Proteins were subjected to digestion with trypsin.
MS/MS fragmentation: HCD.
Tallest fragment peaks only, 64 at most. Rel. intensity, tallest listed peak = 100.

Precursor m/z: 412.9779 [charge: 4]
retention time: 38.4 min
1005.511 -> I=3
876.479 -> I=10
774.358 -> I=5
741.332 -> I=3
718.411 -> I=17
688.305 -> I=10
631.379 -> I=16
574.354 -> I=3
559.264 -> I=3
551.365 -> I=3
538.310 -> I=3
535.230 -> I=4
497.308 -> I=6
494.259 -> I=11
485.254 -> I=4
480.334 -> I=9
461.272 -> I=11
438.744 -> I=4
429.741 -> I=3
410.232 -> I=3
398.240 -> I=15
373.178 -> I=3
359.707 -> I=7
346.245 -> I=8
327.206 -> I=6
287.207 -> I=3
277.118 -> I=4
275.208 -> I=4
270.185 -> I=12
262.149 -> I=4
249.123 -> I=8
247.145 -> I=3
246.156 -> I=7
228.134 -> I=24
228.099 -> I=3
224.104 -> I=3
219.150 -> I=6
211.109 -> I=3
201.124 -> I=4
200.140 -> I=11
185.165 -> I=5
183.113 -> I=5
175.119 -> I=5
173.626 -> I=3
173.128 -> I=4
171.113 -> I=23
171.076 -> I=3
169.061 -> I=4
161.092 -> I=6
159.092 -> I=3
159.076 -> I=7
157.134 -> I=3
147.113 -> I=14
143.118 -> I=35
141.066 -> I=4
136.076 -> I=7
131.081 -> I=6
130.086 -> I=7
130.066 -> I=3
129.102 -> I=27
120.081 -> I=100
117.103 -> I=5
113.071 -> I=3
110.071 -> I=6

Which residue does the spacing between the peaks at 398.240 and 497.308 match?
The separation is 99.068, consistent with valine (V) at residue mass 99.068.

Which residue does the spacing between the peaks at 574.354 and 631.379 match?
The residue mass of glycine (G) is 57.021, which matches the gap of 57.025.

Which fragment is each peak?
y1 147.113
y2 275.208
y3 346.245
y3++ 173.626
y4 461.272
y5 574.354
y6 631.379
y7 718.411
y7++ 359.707
y8++ 410.232
y9 876.479
y9++ 438.744
b2 171.113
b4 398.240
b5 497.308
y1-H2O 129.102
y1-NH3 130.086
y9-H2O++ 429.741
y10-H2O++ 494.259
a2 143.118
internal-GT-CO 131.081
internal-GT-H2O 141.066
internal-GT 159.076
internal-AK 200.140
internal-VF-CO 219.150
internal-VQ 228.134
internal-VF 247.145
internal-FE-CO 249.123
internal-FE 277.118
internal-VVQ 327.206
Imm-F 120.081

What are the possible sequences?
AVVQVFEGTSGIDAKK
Estimated confidence: 0.99